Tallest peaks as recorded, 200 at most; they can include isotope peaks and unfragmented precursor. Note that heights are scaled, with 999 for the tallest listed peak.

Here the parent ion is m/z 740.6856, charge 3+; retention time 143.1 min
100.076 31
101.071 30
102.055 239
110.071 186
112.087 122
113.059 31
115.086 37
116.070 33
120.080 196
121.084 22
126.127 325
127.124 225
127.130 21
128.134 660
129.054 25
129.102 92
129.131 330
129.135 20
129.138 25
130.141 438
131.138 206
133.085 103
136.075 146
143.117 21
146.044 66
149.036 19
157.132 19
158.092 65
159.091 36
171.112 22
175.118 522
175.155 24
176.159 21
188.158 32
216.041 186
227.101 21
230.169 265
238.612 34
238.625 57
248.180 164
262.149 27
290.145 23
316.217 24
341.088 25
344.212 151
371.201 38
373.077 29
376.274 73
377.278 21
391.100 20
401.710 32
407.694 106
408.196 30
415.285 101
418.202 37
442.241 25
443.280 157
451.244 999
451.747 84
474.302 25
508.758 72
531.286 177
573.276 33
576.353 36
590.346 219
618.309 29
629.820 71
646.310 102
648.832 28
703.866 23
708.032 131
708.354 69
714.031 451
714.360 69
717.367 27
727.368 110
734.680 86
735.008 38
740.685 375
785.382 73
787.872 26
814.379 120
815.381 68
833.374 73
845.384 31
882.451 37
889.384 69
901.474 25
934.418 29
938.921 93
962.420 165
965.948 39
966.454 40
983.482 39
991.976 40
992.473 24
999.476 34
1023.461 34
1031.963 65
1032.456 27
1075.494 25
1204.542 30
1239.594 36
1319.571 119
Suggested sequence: [+229.1629]-NVFY[+79.9663]ELEDVRDIQDR - 99%
Calculated monoisotopic mass: 2219.0463 Da
Precursor error: -5.1 ppm
Intensity explained: 74%
Bond coverage: 14 of 14
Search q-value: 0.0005
Source protein: SRC kinase signaling inhibitor 1 (Srcin1, Q9QWI6)
Location: 306-320
Species: Mus musculus
Annotated peaks: Q immonium (101.07) | E immonium (102.06) | R-NH3 immonium (112.09) | F immonium (120.08) | F immonium M+1 (121.08) | reporter (126.13) | reporter (127.12) | reporter (127.13) | reporter (128.13) | reporter (129.13) | reporter (129.14) | reporter (129.14) | reporter (130.14) | reporter (131.14) | Y immonium (136.08) | y1-NH3 (158.09) | y1 (175.12) | Y(ph) immonium (216.04) | tag ion (230.17) | y2 (290.15) | a1 (316.22) | b1 (344.21) | internal-DVR (371.20) | internal-Y[+79.9663]E (373.08) | internal-FY[+79.9663] (391.10) | y6^2+ (401.71) | a2 (415.29) | y3 (418.20) | y7-H2O^2+ (442.24) | b2 (443.28) | y7^2+ (451.24) | y7^2+ M+1 (451.75) | y8^2+ (508.76) | y4 (531.29) | y9^2+ (573.28) | b3 (590.35) | y10^2+ (629.82) | y5 (646.31) | prec-H3PO4^3+ (708.03) | prec-H2O^3+ (734.68) | prec^3+ (740.69) | y6-NH3 (785.38) | b10^2+ (787.87) | b4 (833.37) | b11^2+ (845.38) | y13^2+ (889.38) | y7 (901.47) | a5 (934.42) | y14^2+ (938.92) | b5 (962.42) | b13^2+ (965.95) | b13^2+ M+1 (966.45) | y8-NH3 (999.48) | b14^2+ (1023.46) | b6 (1075.49) | b7 (1204.54) | b8 (1319.57)

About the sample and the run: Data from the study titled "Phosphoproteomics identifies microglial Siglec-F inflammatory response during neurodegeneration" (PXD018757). The sample under study is from Mus musculus. The sample: method: TMT labelled, phosphopeptide enrichment, LC-MS/MS; extract: phosphotyrosine enrichment. Enzymatic digestion was performed using trypsin. Fragmentation | HCD.